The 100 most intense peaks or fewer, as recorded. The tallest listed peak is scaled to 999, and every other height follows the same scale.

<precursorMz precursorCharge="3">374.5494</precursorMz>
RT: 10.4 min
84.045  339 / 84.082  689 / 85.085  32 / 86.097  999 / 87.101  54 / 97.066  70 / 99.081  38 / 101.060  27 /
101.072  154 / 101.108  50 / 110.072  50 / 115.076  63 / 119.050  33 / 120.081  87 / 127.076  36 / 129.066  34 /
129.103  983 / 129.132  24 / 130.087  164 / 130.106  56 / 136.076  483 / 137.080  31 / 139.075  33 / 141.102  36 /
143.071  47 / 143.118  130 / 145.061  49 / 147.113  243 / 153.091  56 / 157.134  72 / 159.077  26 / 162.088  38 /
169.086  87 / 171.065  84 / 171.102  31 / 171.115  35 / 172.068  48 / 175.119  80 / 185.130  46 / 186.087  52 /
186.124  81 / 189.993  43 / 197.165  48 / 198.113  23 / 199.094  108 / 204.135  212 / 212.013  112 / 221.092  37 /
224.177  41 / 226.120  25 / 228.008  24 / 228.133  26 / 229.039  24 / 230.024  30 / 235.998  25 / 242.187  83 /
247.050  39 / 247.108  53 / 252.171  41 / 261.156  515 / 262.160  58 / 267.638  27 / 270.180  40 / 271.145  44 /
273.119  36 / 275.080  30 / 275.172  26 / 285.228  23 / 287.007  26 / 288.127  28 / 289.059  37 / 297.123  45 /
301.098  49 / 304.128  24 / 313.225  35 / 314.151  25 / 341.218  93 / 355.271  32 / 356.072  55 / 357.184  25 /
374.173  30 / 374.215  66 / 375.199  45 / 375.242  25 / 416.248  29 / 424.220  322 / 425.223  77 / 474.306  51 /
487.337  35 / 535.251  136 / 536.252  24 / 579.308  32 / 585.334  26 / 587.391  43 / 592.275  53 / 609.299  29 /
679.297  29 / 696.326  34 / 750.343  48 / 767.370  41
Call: IKLASGQYGGK
Match probability: 99%
Modified residues: none
Calculated mass: 1120.6241 Da
Error: +2.1 ppm
Explained intensity: 67%
Bond coverage: 8 of 10
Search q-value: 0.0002
Assigned peaks: {"84.05": "imm(Q-NH3)", "84.08": "imm(K-NH3)", "85.09": "imm(K-NH3) isotope", "86.10": "imm(L/I)", "87.10": "imm(L/I) isotope", "101.07": "imm(Q)", "101.11": "imm(K)", "129.10": "y1-H2O", "130.09": "y1-NH3", "130.11": "y1-H2O isotope", "136.08": "imm(Y)", "137.08": "imm(Y) isotope", "147.11": "y1", "186.12": "y2-H2O", "204.14": "y2", "224.18": "b2-H2O", "242.19": "b2", "261.16": "y3", "262.16": "y3 isotope", "273.12": "internal-SGQ", "313.23": "internal-KLA", "355.27": "b3", "424.22": "y4", "425.22": "y4 isotope", "535.25": "y5-NH3", "536.25": "y5-NH3 isotope", "592.28": "y6-NH3", "609.30": "y6", "696.33": "y7", "750.34": "y8-NH3", "767.37": "y8"}

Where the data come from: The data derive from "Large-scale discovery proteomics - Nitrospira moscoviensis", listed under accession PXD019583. Origin (species): Nitrospira moscoviensis. Sample conditions: strain: M-1; genome: NZ_CP011801.1; material: cells; medium: NOB mineral salts medium with nitrite; setting: membrane bioreactor, steady state; extract: membrane protein fraction (DDM solubilised). enzyme=trypsin. Analysis was carried out on Q Exactive.